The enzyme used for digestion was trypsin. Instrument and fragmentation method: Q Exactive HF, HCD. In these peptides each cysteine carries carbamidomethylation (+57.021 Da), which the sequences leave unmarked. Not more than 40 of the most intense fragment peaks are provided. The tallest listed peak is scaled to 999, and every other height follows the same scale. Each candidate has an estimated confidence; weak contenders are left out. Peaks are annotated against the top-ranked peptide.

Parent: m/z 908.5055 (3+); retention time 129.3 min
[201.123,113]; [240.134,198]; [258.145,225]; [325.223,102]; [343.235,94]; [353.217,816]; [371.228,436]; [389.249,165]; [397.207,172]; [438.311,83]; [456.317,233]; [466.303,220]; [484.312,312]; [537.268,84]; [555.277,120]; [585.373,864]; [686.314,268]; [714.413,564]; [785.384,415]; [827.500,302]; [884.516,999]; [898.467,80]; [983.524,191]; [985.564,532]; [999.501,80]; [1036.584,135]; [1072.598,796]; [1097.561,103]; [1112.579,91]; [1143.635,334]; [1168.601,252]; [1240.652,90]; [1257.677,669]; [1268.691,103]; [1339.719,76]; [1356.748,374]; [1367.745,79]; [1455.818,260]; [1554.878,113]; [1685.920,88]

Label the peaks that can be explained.
389.249 is y3+ | 585.373 is y5+ | 714.413 is y6+ | 827.500 is y7+ | 884.516 is y8+ | 985.564 is y9+ | 1072.598 is y10+ | 1143.635 is y11+ | 1257.677 is y12+ | 1356.748 is y13+ | 1455.818 is y14+ | 1554.878 is y15+ | 1685.920 is y16+ | 258.145 is b3+ | 371.228 is b4+ | 484.312 is b5+ | 1268.691 is b13+ | 1367.745 is b14+ | 1240.652 is y12-NH3+ | 1339.719 is y13-NH3+ | 240.134 is b3-H2O+ | 353.217 is b4-H2O+ | 466.303 is b5-H2O+ | 343.235 is a4+ | 456.317 is a5+ | 201.123 is internal IS | 397.207 is internal PAVE | 555.277 is internal PAVESA

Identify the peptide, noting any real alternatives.
  GISILPAVESAMVVVNASTGIEPVTIR (confident)